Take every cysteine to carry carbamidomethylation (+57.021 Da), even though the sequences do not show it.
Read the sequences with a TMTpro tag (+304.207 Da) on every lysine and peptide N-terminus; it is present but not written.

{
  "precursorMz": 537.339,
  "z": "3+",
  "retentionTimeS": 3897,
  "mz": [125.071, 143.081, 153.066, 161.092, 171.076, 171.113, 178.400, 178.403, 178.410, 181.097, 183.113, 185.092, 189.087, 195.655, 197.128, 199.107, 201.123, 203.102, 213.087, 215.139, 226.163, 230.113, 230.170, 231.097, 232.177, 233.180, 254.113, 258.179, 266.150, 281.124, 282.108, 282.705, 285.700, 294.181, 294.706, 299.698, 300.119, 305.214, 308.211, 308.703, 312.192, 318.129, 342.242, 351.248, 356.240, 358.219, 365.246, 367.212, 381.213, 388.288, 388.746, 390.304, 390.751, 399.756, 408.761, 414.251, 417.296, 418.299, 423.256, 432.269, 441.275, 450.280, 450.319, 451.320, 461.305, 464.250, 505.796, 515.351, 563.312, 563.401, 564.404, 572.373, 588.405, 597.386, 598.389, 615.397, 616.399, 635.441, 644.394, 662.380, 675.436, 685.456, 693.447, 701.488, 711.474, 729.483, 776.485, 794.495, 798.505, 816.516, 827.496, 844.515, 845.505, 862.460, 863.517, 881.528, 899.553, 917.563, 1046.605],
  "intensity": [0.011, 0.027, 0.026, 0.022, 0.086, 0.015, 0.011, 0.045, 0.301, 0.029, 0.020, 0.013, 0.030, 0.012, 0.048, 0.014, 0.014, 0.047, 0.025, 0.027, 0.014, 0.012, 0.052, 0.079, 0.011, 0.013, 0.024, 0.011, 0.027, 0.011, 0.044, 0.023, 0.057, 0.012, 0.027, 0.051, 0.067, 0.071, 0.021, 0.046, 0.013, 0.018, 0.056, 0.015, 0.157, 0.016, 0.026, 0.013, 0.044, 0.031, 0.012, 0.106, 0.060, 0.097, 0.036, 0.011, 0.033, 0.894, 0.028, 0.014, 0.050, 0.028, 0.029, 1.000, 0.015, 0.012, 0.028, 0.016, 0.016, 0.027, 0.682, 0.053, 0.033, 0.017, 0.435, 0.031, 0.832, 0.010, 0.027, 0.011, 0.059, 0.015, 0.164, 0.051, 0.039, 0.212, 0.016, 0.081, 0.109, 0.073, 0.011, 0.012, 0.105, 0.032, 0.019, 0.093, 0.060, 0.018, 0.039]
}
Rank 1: IPTISTQ[Deamidated]LK
Confidence: confident
Modified residues: deamidation on Q7
Formula: C61[13C]14H130N12[15N]4O21
Monoisotopic mass: 1608.9948 Da
Bond coverage: 8 of 8
From protein: Vinculin (VCL, P18206)
Marked peaks: 451.320 is y1+, 418.299 is b1+, 616.399 is b3+, 564.404 is y2+, 598.389 is b3-H2O+, 729.483 is b4+, 693.447 is y3+, 798.505 is b5-H2O+, 390.304 is a1+, 881.528 is y5+, 171.076 is int. ST-H2O, 794.495 is y4+, 231.097 is int. TQ[Deamidated], 816.516 is b5+, 305.214 is tag ion, 300.119 is int. STQ[Deamidated]-H2O, 899.553 is b6-H2O+, 675.436 is y3-H2O+, 701.488 is a4+, 197.128 is int. TI-H2O, 203.102 is int. TQ[Deamidated]-CO, 711.474 is b4-H2O+, 1046.605 is b7+, 588.405 is a3+, 189.087 is int. ST, 181.097 is int. PT-H2O, 215.139 is int. TI, 213.087 is int. TQ[Deamidated]-H2O, 282.705 is y2++, 161.092 is int. ST-CO, 183.113 is int. IS-H2O, 863.517 is y5-H2O+, 917.563 is b6+, 318.129 is int. STQ[Deamidated], 515.351 is b2+, 776.485 is y4-H2O+, 171.113 is int. PT-CO, 226.163 is y1++, 201.123 is int. IS, 199.107 is int. PT, 312.192 is int. PTI, 294.181 is int. PTI-H2O, 388.746 is y4-H2O++

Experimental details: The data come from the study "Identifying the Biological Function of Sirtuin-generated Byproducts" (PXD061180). The sample originates from Homo sapiens. Sample conditions: strain: HCT116; material: cell lysate; extract: soluble fraction after 48-58 °C heat gradient; multiplexed treatments: water control, O-acetyl-ADP-ribose, ADP-ribose, nicotinamide, NAD, AMP (1 mM each). The protein sample was treated with trypsin for digestion. Spectra were acquired by HCD fragmentation; the instrument was Orbitrap Fusion Lumos.